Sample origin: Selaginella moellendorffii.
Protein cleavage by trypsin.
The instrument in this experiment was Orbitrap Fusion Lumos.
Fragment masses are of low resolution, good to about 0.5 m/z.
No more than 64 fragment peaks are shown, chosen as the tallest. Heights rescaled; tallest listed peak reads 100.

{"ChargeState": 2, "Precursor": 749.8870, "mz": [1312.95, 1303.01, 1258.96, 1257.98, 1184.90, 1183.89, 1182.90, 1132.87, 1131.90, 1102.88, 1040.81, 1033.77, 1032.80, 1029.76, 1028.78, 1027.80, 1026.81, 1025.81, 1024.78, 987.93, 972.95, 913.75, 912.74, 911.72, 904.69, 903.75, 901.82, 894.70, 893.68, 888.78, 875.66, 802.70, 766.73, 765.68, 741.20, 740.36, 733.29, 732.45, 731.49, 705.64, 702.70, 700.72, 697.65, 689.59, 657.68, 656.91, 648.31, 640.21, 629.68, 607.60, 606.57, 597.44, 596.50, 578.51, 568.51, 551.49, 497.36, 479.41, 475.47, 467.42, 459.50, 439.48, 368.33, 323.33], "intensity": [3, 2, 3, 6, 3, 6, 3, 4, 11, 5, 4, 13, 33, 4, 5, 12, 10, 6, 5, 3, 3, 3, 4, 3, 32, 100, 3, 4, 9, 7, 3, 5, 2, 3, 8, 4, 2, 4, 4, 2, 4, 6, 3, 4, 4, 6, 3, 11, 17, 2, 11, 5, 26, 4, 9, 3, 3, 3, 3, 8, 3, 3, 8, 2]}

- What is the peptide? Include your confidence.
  {"GYFVEPTVFANVR": "99%"}

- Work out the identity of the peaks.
  368.33 -> b3+; 439.48 -> a4+; 459.50 -> y4+; 467.42 -> b4+; 568.51 -> a5+; 578.51 -> b5-H2O+; 596.50 -> b5+; 597.44 -> b5+ isotope; 606.57 -> y5+; 607.60 -> y5+ isotope; 640.21 -> y11++; 705.64 -> y6+; 875.66 -> b8-H2O+; 893.68 -> b8+; 894.70 -> b8+ isotope; 903.75 -> y8+; 904.69 -> y8+ isotope; 1032.80 -> y9+; 1033.77 -> y9+ isotope; 1040.81 -> b9+; 1131.90 -> y10+; 1132.87 -> y10+ isotope